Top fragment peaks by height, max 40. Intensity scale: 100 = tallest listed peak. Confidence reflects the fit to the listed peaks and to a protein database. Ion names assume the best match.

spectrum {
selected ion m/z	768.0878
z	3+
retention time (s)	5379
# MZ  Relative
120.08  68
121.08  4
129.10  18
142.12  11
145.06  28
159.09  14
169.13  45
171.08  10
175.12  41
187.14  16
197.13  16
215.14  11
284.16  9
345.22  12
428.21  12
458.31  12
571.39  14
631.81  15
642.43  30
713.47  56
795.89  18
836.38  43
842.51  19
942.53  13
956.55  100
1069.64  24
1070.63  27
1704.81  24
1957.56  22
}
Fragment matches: 175.12 (y1+ +R), 345.22 (y3+ +AV), 458.31 (y4+ +L), 571.39 (y5+ +L), 642.43 (y6+ +A), 713.47 (y7+ +A), 842.51 (y8+ +E), 956.55 (y9+ +N), 1069.64 (y10+ +I), 215.14 (b2+ +IT), 836.38 (b9+), 197.13 (b2-H2O+), 284.16 (b3-H2O+), 187.14 (a2+), 145.06 (SG internal), 120.08 (imm. F)
Proposed peptide: ITSGFSGADLANVINEAALLAVR (almost certain, 99%)
Modifications: none
Molecular formula: C101H168N28O33
Calculated mass: 2301.2329 Da
Share of listed intensity explained: 68%
Cleavages seen: 11 of 22
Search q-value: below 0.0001

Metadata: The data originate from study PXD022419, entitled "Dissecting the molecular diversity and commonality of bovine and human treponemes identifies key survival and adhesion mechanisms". Sample details: material: cell pellet. Digestion protease: trypsin. Tandem mass spectra were obtained on Q Exactive.